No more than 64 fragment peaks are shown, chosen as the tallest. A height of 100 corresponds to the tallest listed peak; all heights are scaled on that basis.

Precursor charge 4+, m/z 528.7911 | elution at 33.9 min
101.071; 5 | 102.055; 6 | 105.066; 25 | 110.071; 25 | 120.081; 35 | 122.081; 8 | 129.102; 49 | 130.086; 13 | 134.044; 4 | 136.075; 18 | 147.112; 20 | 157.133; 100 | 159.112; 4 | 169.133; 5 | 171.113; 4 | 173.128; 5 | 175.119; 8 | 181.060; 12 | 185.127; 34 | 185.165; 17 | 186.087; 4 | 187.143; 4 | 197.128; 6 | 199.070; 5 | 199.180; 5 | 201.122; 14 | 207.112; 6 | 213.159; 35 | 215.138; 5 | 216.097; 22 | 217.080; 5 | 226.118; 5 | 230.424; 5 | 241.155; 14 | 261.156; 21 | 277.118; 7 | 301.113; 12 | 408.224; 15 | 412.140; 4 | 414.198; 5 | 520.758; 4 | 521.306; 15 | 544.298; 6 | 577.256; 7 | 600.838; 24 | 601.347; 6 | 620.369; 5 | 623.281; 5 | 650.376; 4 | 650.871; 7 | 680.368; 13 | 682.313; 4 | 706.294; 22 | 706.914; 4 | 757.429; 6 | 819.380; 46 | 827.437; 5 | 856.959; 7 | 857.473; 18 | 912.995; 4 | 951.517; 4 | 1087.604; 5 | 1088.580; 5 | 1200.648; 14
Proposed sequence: ALSQDGQLVLSKDHVLFNK [99%]
Molecular formula: C94H154N26O29
Monoisotopic mass: 2111.1375 Da
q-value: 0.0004
Species: Vibrio cholerae
Assignments:
- 147.112: y1
- 261.156: y2
- 408.224: y3
- 521.306: y4
- 620.369: y5
- 757.429: y6
- 1087.604: y9
- 544.298: y9(2+)
- 600.838: y10(2+)
- 650.376: y11(2+)
- 706.914: y12(2+)
- 856.959: y15(2+)
- 185.127: b2
- 129.102: y1-H2O
- 130.086: y1-NH3
- 682.313: b7-H2O
- 157.133: a2
- 173.128: int LS-CO
- 185.165: int LV-CO
- 186.087: int GQ
- 201.122: int LS
- 213.159: int LV
- 216.097: int SQ
- 301.113: int QDG
- 414.198: int DGQL
- 101.071: immonium Q
- 110.071: immonium H
- 120.081: immonium F

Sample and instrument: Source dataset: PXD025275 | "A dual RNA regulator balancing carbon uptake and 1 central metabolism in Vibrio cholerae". Sample source (organism): Vibrio cholerae O1 biovar El Tor str. N16961. The sample: material: cell lysate immunoprecipitate; genotype: wild type with empty vector control; treatment: anti-FLAG pull-down; medium: LB; time: mid-log phase. Digestion of the proteins employed trypsin. Run on Q Exactive Plus, fragmented with HCD.